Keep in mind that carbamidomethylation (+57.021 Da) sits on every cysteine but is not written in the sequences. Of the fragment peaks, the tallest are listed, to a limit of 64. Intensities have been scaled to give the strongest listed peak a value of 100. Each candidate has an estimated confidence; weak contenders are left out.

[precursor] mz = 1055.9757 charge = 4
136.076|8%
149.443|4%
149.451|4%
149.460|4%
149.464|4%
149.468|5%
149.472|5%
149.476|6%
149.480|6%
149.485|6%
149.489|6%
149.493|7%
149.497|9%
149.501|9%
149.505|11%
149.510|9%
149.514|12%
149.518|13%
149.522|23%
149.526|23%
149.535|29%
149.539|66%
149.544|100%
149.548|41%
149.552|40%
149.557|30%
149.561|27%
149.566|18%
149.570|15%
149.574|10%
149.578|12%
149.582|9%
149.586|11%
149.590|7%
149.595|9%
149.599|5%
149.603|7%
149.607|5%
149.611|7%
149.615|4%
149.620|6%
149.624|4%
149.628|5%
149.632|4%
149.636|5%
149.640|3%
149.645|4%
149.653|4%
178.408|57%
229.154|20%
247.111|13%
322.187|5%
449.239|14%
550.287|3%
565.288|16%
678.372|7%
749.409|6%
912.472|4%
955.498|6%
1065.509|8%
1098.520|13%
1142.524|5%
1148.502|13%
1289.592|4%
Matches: not identified
Neutral mass: 4219.874 Da

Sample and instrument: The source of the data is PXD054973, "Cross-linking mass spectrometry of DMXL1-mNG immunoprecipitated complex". Species of origin: Homo sapiens. Cross-linking mass spectrometry was used to capture protein interactions within the DMXL1 complex, which relates to V-ATPase. DMXL1 tagged with mNeonGreen was affinity-purified from U2OS cells and the immune complexes were cross-linked on beads with DSSO. Conditions of this sample: strain: U2OS; material: cells; genotype: DMXL1-mNeonGreen tagged; extract: anti-mNeonGreen immunoprecipitate, DSSO cross-linked peptides. For digestion, trypsin was used. Fragmentation was carried out by HCD, with Orbitrap Fusion Lumos as the instrument.